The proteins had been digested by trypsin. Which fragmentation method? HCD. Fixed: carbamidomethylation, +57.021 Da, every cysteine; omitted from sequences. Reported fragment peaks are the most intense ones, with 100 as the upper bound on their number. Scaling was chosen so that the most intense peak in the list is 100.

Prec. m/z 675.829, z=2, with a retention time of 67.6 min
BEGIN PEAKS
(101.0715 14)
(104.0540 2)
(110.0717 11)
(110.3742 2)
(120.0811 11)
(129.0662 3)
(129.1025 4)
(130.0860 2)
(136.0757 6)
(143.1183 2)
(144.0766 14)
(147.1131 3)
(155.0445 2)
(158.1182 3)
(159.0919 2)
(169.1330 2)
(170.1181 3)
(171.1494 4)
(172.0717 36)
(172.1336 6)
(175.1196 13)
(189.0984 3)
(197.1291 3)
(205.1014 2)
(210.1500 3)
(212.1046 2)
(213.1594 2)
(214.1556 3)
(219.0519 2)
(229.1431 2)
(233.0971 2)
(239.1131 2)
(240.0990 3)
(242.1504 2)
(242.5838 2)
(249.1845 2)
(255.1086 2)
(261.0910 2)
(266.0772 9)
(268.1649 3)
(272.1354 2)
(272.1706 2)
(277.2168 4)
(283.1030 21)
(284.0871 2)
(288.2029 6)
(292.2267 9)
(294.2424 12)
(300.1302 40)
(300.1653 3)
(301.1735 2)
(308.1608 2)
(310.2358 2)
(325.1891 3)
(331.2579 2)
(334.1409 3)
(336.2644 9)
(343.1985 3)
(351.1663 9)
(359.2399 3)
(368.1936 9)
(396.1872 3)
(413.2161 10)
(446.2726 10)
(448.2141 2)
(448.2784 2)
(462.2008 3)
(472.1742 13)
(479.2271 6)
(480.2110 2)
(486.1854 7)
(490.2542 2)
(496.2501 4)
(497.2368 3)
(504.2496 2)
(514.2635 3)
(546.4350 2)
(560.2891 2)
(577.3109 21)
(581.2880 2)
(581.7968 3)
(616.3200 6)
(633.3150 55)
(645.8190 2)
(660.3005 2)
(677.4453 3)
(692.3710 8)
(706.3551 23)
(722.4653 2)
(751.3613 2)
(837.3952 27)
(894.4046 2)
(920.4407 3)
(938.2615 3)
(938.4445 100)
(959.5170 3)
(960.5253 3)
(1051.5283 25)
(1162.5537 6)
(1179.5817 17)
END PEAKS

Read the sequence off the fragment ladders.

Precursor: m/z 675.829; charge: 2+; neutral mass: 1349.643 Da.

y ladder from the C-terminus, baseline water + proton = 19.018:
y1 175.1196: +156.1018 = R
y2 288.2029: +113.0833 = L/I
y3 359.2399: +71.0370 = A
y4 446.2726: +87.0327 = S
y5 577.3109: +131.0383 = M
y6 706.3551: +129.0442 = E
y7 837.3952: +131.0401 = M
y8 938.4445: +101.0493 = T
y9 1051.5283: +113.0838 = L/I
y10 1179.5817: +128.0534 = Q
Step from the final y ion to the whole peptide (MH+): 171.07 = a gap that may be G + N (this step gives no order)

Beginning at a proton (1.007), read the b ions from the N-terminus:
b ion 172.0717: +171.0644 = a gap that may be G + N (this step gives no order)
b ion 300.1302: +128.0585 = Q
b ion 413.2161: +113.0859 = L/I
b ion 514.2635: +101.0474 = T

That gives <gap 171.0644>QLTMEMSALR; these steps do not settle the rest. Any L could be I.

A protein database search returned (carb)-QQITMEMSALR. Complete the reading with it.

Gap 171.0644 -> (carb)-Q (171.064)
The peptide's calculated mass is 1349.643 Da.

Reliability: secure, 99%
Annotated peaks: 101.0715 (immonium Q), 104.0540 (immonium M), 144.0766 (a(1)), 172.0717 (b(1)), 175.1196 (y(1)), 205.1014 (TM-CO internal), 214.1556 (QI-CO internal), 233.0971 (TM internal), 242.1504 (QI internal), 261.0910 (ME internal), 272.1354 (a(2)), 283.1030 (b(2)-NH3), 288.2029 (y(2)), 300.1302 (b(2)), 325.1891 (QIT-H2O internal), 343.1985 (QIT internal), 359.2399 (y(3)), 396.1872 (b(3)-NH3), 413.2161 (b(3)), 446.2726 (y(4)), 496.2501 (b(4)-H2O), 497.2368 (b(4)-NH3), 514.2635 (b(4)), 560.2891 (y(5)-NH3), 577.3109 (y(5)), 581.2880 (y(10)-H2O^2), 706.3551 (y(6)), 837.3952 (y(7)), 920.4407 (y(8)-H2O), 938.4445 (y(8)), 1051.5283 (y(9)), 1162.5537 (y(10)-NH3), 1179.5817 (y(10))